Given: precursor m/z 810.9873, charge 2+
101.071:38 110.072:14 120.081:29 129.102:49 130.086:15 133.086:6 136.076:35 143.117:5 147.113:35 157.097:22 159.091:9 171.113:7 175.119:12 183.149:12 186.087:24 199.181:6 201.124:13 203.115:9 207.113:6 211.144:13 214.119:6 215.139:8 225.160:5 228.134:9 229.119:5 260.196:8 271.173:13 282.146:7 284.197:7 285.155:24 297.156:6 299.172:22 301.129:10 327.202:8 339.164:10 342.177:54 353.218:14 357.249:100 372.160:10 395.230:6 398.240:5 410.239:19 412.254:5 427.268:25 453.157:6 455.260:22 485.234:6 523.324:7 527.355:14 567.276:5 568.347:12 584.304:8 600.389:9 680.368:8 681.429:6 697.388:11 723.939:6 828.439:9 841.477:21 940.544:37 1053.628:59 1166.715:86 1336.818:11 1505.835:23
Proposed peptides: {"GVQGIIIVNAEGIPIK": "firm, 99%"}
Chemical formula: C74H129N19O21 | Precursor mass error: -0.6 ppm | Intensity explained: 69% | Bonds covered: 11 of 15 | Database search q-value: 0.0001 | Source protein: Dynein light chain roadblock (dynlrb1, Q7ZUX8) | Species: Danio rerio | Neutral mass: 1619.960 Da | Order not fixed by the main ion series: G1-V2, N9-E11, G12-I13
Fragment annotation:
* 101.071 = Imm-Q
* 129.102 = a_2
* 130.086 = y_1-NH3
* 143.117 = internal GI-CO
* 147.113 = y_1
* 157.097 = b_2
* 171.113 = internal GI
* 183.149 = internal IP-CO
* 186.087 = internal QG
* 211.144 = internal IP
* 214.119 = internal VN
* 228.134 = internal VQ
* 260.196 = y_2
* 284.197 = internal GII
* 285.155 = b_3
* 299.172 = internal QGI
* 327.202 = internal IVN
* 342.177 = b_4
* 357.249 = y_3
* 398.240 = internal VQGI
* 412.254 = internal QGII
* 427.268 = a_5
* 455.260 = b_5
* 527.355 = y_5
* 568.347 = b_6
* 681.429 = b_7
* 723.939 = y_14-H2O++
* 841.477 = y_8
* 940.544 = y_9
* 1053.628 = y_10
* 1166.715 = y_11
* 1336.818 = y_13

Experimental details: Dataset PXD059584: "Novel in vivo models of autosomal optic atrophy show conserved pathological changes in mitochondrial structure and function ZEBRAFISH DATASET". The sample was prepared from Danio rerio. 25 larval heads lysed in LYSE buffer with beads and sonication; iST kit (PreOmics) digestion; C18 nano-LC (Ultimate 3000 RSLCnano) on Q Exactive, HCD; MaxQuant label-free quantification. Experimental condition: material: larval heads. The peptides result from digestion with trypsin. Which instrument? Q Exactive. Where isotope peaks gave a fragment's charge, it was converted to its singly charged m/z.